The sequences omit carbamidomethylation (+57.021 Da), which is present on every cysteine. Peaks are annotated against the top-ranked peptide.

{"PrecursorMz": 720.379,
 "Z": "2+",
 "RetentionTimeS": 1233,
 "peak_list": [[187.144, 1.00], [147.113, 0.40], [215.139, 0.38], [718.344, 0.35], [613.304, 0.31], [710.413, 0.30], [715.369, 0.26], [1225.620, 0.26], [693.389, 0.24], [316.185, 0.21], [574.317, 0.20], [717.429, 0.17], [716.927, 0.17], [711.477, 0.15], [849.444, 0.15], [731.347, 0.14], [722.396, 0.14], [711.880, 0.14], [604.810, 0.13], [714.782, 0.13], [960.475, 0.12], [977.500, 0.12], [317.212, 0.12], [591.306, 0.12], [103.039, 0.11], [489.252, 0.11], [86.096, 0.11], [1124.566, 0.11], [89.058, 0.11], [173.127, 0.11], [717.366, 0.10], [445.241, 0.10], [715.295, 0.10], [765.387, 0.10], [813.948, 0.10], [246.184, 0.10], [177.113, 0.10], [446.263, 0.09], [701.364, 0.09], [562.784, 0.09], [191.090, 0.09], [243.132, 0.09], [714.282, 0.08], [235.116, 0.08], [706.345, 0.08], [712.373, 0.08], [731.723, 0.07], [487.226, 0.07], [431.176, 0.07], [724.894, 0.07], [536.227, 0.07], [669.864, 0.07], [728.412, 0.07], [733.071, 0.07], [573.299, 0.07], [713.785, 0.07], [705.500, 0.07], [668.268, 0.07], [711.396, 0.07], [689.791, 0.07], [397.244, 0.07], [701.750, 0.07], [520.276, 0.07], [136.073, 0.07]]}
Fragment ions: y1 = 147.113 | y2 = 246.184 | y4 = 446.263 | y5 = 574.317 | y7 = 849.444 | y8 = 977.500 | y8²⁺ = 489.252 | y9 = 1124.566 | y9²⁺ = 562.784 | y10 = 1225.620 | y10²⁺ = 613.304 | y11²⁺ = 669.864 | b2 = 215.139 | b3 = 316.185 | b5 = 591.306 | y8-NH3 = 960.475 | y10-NH3²⁺ = 604.810 | b4-H2O = 445.241 | b5-H2O = 573.299 | b6-H2O = 701.364 | a2 = 187.144 | parent-NH3²⁺ = 711.880 | imm. L/I = 86.096
Peptide call: TITFQQFQEAVK
Certainty: confident
Alternative assignments: n/a
PTMs: none; Chemical formula: C66H102N16O20; Theoretical neutral mass: 1438.7456 Da; Explained intensity: 49%; Cleavages seen: 9 of 11; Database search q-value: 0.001; Taxon: Equus caballus; Stretches of unproven order: Q6-F7, E9-A10

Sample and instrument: Source organism: Equus caballus. The study examines how cryopreservation changes the proteome of stallion spermatozoa. It uses a split-sample design: each ejaculate was divided into a fresh aliquot and a frozen-thawed aliquot. Samples were pooled per stallion before LC-MS/MS proteomics. Recorded for this sample: material: spermatozoa; method: UHPLC-Q-TOF MS/MS, positive mode. Proteolysis: trypsin. Fragmentation mode: CID.